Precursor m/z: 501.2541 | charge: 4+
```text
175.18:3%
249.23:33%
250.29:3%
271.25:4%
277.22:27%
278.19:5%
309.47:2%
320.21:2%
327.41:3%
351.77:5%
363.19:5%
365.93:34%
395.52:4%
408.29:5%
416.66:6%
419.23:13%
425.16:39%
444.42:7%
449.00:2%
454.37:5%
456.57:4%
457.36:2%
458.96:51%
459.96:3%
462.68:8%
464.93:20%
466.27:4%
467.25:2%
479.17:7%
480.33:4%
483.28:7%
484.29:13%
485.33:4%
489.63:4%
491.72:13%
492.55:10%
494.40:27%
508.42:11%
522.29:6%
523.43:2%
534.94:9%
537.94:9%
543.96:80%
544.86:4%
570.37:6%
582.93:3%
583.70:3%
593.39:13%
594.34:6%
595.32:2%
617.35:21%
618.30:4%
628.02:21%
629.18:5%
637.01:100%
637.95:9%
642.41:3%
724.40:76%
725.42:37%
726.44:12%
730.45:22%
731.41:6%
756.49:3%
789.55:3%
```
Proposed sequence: RPAEYLWASPSDHFGLR, probability 0.99
Elemental formula: C92H132N26O25
Calculated monoisotopic mass: 2000.9857 Da
Error: +0.8 ppm
Backbone bonds with an ion: 7 of 16
Peak assignments: 175.18 y1+, 365.93 b6++, 425.16 y11+++, 454.37 b4+, 458.96 b7++, 462.68 y12+++, 464.93 y8++, 494.40 b8++, 508.42 y9++, 534.94 y10-H2O++, 537.94 b9++, 543.96 y10++, 617.35 b5+, 618.30 b5+ isotope, 628.02 y11-H2O++, 637.01 y11++, 730.45 b6+, 731.41 b6+ isotope

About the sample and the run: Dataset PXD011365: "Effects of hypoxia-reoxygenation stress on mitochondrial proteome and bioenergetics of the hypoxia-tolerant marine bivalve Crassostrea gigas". The biological material was derived from Magallana gigas. Experimental condition: material: gill mitochondria; extract: phosphoprotein-enriched mitochondrial proteins. Peptides were produced with trypsin as the protease. The fragment scans are low resolution (about ±0.5 m/z).